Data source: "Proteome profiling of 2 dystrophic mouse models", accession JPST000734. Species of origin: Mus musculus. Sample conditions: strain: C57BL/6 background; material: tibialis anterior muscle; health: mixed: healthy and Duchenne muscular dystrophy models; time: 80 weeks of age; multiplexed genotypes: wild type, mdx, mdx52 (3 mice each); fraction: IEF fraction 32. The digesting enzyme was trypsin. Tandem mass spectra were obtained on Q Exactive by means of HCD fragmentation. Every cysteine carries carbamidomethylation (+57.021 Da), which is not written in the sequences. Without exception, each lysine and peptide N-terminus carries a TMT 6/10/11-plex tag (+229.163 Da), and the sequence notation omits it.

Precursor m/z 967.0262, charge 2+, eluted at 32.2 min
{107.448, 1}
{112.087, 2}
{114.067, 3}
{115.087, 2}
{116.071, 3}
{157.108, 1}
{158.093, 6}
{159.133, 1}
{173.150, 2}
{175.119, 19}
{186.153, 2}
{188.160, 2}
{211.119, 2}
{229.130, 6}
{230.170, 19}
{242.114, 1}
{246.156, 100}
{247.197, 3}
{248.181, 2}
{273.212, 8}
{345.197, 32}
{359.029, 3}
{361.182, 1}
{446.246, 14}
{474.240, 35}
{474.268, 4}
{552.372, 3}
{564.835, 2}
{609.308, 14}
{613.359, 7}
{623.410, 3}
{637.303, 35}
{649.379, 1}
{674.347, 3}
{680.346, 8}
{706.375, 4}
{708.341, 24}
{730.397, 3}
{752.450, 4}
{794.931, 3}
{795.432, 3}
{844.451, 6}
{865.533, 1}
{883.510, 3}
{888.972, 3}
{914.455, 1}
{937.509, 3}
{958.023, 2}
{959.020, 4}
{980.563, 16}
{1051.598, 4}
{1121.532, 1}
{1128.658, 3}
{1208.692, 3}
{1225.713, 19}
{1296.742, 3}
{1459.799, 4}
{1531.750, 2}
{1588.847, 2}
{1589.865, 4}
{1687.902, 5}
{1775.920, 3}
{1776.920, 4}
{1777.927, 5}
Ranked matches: {"DEYAPPKAELDAR": "99%"}
Mods: only the fixed ones
Molecular formula: C80[13C]8H139N19[15N]2O27
Monoisotopic mass: 1932.0358 Da
Share of listed intensity explained: 81%
Bonds covered: 10 of 12
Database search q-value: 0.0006
Taxon: Mus musculus
Marked peaks: 112.087 -> imm. R-NH3 | 157.108 -> y1-H2O | 158.093 -> y1-NH3 | 175.119 -> y1 | 229.130 -> y2-NH3 | 230.170 -> whole tag | 246.156 -> y2 | 345.197 -> b1 | 361.182 -> y3 | 446.246 -> a2 | 474.240 -> b2 | 474.268 -> y4 | 552.372 -> PPK internal | 564.835 -> y8 2+ | 609.308 -> a3 | 613.359 -> y9 2+ | 623.410 -> APPK internal | 637.303 -> b3 | 674.347 -> y6 | 680.346 -> a4 | 708.341 -> b4 | 730.397 -> b9 2+ | 752.450 -> PPKAE internal | 794.931 -> y12 2+ | 795.432 -> y12 2+ isotope | 844.451 -> b11 2+ | 865.533 -> PPKAEL internal | 883.510 -> PKAELD internal | 958.023 -> parent-H2O 2+ | 1128.658 -> y8 | 1208.692 -> y9-NH3 | 1225.713 -> y9 | 1296.742 -> y10 | 1588.847 -> y12 | 1687.902 -> b11